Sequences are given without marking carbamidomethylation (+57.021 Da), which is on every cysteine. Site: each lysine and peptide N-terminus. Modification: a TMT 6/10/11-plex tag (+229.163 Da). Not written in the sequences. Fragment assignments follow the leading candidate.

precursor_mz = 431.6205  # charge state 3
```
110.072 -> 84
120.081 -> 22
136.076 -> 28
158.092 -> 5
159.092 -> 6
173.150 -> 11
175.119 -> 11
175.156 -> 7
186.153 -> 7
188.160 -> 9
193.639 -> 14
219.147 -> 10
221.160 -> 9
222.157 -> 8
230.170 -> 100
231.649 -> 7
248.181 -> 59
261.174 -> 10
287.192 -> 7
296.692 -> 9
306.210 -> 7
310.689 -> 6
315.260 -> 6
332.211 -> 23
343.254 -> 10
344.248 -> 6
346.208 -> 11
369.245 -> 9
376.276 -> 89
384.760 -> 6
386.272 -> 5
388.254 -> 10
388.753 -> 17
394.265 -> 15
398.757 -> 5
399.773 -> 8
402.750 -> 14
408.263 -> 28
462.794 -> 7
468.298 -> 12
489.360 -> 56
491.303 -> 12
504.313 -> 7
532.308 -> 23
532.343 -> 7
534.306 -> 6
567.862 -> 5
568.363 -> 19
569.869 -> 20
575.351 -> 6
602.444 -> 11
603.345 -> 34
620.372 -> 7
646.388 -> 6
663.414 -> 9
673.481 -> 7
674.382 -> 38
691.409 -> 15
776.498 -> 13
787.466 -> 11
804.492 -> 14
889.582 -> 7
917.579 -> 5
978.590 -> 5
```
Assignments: y1 +K (376.276), y2 +L (489.360), y3 +L (602.444), y4 +A (673.481), b1 +R (386.272), b1²⁺ (193.639), b3 +YA (620.372), b3²⁺ (310.689), b4 +A (691.409), b4²⁺ (346.208), b5 +L (804.492), b5²⁺ (402.750), b6 +L (917.579), b2-NH3 (532.308), b3-NH3 (603.345), b4-NH3 (674.382), b5-NH3 (787.466), a4 (663.414), a5 (776.498), a6 (889.582), Imm-Y (136.076), tag ion (230.170)
Suggested sequence: RYAALLK (99%)
PTMs: only the fixed ones | Monoisotopic mass: 1291.8382 Da | Share of listed intensity explained: 49% | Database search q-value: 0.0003 | Protein's organism: Mus musculus | Measured neutral mass: 1291.840 Da

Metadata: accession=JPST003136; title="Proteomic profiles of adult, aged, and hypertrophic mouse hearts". This one is from Mus musculus. Recorded for this sample: strain: C57BL/6J; material: heart left ventricle. Enzyme used for proteolysis: trypsin. Data were collected with HCD fragmentation on Q Exactive.